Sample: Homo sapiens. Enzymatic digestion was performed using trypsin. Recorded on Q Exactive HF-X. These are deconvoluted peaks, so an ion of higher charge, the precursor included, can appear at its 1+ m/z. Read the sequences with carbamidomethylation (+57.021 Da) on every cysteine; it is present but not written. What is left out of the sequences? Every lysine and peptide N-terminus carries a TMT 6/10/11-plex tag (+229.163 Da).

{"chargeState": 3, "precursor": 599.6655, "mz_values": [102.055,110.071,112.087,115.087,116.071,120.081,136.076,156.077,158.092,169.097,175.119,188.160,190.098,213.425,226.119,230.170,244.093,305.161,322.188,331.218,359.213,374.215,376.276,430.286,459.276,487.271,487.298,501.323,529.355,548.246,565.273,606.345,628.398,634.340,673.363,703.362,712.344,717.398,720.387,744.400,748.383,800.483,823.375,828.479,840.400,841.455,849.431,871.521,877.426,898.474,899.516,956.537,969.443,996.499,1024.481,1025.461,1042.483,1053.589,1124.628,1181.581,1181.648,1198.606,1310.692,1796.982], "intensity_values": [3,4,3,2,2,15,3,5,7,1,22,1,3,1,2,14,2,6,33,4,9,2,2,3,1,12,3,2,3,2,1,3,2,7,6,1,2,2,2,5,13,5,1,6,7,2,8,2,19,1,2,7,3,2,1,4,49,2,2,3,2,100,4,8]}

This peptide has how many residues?
It has 16 residues.

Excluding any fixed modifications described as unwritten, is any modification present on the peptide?
Negative.

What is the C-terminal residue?
R = arginine.

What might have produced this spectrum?
RLEAEAGPAGELAGAR
Confidence in the match: 99%

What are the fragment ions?
175.12: y1; 230.17: intact tag; 1796.98: prec; 956.54: b7; 158.09: y1-NH3; 828.48: b5; 673.36: y7; 744.40: y8; 800.48: a5; 1310.69: b11; 487.30: y5; 112.09: imm R-NH3; 102.06: imm E; 628.40: b3; 1053.59: b8; 374.22: y4; 1124.63: b9; 871.52: a6; 841.46: y9; 899.52: b6; 1181.65: b10; 898.47: y10

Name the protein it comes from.
Protein FAM83H (FAM83H, Q6ZRV2), residues 379 to 394.

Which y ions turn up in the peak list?
y1, y4, y5, y7, y8, y9 and y10.

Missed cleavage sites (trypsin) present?
1 skipped, after R1.